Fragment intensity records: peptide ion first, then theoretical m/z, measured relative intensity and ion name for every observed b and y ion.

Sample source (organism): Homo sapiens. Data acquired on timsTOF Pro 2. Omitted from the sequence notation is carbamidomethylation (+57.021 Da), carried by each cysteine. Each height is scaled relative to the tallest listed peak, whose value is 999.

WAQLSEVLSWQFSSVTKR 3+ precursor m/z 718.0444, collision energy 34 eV
258.124: 515 b2
386.182: 416 b3
404.262: 527 y3
476.764: 645 y8++
499.266: 472 b4
503.330: 385 y4
569.804: 614 y9++
586.298: 410 b5
590.362: 273 y5
613.320: 999 y10++
669.862: 279 y11++
677.394: 614 y6
715.341: 149 b6
719.396: 546 y12++
783.917: 627 y13++
814.409: 496 b7
824.462: 335 y7
827.433: 862 y14++
883.975: 968 y15++
927.493: 323 b8
948.005: 670 y16++
952.521: 459 y8
983.523: 515 y17++
1014.525: 410 b9
1138.600: 372 y9
1225.632: 254 y10
1338.716: 521 y11
1437.785: 316 y12

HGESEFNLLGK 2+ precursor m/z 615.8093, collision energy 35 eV
317.218: 347 y3
324.130: 505 b3
411.162: 165 b4
540.205: 426 b5
544.345: 329 y5
687.273: 439 b6
691.414: 372 y6
801.316: 999 b7
820.456: 457 y7
907.488: 268 y8
914.400: 548 b8
1027.484: 128 b9
1036.531: 311 y9
1093.552: 335 y10

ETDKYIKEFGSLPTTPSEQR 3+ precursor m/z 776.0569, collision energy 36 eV
303.178: 427 y2
359.180: 556 y6++
458.230: 649 y8++
504.256: 216 b8++
514.772: 330 y9++
586.799: 278 y11++
606.301: 623 b10++
616.305: 711 y5
637.283: 314 b5
706.359: 906 b12++
717.353: 546 y6
750.367: 391 b6
754.885: 520 b13++
788.902: 180 y14++
805.409: 288 b14++
818.400: 283 y7
915.453: 999 y8
1007.504: 242 b8
1012.497: 252 b18++
1028.537: 350 y9
1115.569: 350 y10
1154.573: 180 b9
1172.591: 46 y11
1298.626: 360 b11
1411.710: 242 b12
1609.811: 221 b14

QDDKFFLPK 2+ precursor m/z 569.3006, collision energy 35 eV
244.166: 914 y2
357.250: 999 y3
359.120: 546 b3
487.215: 632 b4
504.318: 572 y4
634.283: 717 b5
651.386: 435 y5
779.481: 359 y6
781.352: 470 b6
894.436: 504 b7
894.508: 461 y7
991.488: 376 b8
1009.535: 393 y8

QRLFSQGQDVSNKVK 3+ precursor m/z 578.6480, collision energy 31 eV
398.251: 422 b3
409.219: 706 b7++
459.256: 740 y8++
487.767: 680 y9++
488.319: 241 y4
545.319: 482 b4
575.351: 775 y5
595.312: 715 y11++
632.352: 577 b5
674.420: 646 y6
760.410: 999 b6
789.446: 629 y7
794.416: 861 b14++
803.439: 956 y14++
817.432: 413 b7
917.505: 172 y8
974.527: 534 y9

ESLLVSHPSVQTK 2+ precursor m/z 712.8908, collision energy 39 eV
330.166: 663 b3
376.219: 999 y3
443.250: 801 b4
542.318: 844 b5
562.320: 456 y5
659.372: 508 y6
796.431: 517 y7
883.463: 680 y8
982.532: 792 y9
1049.563: 775 b10
1095.616: 327 y10
1177.621: 379 b11
1208.700: 431 y11